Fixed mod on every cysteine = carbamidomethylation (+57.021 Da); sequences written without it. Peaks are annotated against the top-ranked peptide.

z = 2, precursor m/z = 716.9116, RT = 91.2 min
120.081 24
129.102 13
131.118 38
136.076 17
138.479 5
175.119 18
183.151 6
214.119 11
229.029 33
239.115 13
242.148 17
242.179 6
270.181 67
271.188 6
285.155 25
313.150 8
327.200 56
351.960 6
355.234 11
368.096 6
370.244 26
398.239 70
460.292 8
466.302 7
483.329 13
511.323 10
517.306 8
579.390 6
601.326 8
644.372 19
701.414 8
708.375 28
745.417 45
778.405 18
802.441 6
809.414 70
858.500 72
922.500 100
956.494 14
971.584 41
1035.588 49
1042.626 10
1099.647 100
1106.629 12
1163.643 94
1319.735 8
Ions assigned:
- y8, 922.500
- y11-CH4SO, 1099.647
- y11, 1163.643
- y8-CH4SO, 858.500
- y7, 809.414
- b4, 398.239
- b2, 270.181
- b3, 327.200
- y9, 1035.588
- y7-CH4SO, 745.417
- y9-CH4SO, 971.584
- y6, 708.375
- a4, 370.244
- int K[Formyl]GA, 285.155
- y6-CH4SO, 644.372
- y1, 175.119
- int GAI, 242.148
- b9-NH3, 956.494
- a5, 483.329
- y10, 1106.629
- int GAIL, 355.234
- int K[Formyl]G, 214.119
- y10-CH4SO, 1042.626
- b5, 511.323
- y12, 1319.735
- y4, 460.292
Suggested sequence: LK[Formyl]GAILTTM[Oxidation]LATR
Match confidence: 90%
Other possibilities: none
Modifications: formylation on K2 and oxidation on M9; Molecular formula: C62H113N17O19S; Theoretical neutral mass: 1431.8119 Da; Precursor error: -2.3 ppm; Share of listed intensity explained: 80%; Backbone bonds with an ion: 9 of 12; Precursor neutral mass: 1431.809 Da; Residues whose order the peaks leave open: T8-M9, L10-T12

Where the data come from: Sampled organism(s): Homo sapiens. The sample: material: frontal cortex; clinical group: Alzheimer's disease. Digestion enzyme: trypsin. Fragmentation was carried out by HCD, with Orbitrap Eclipse as the instrument.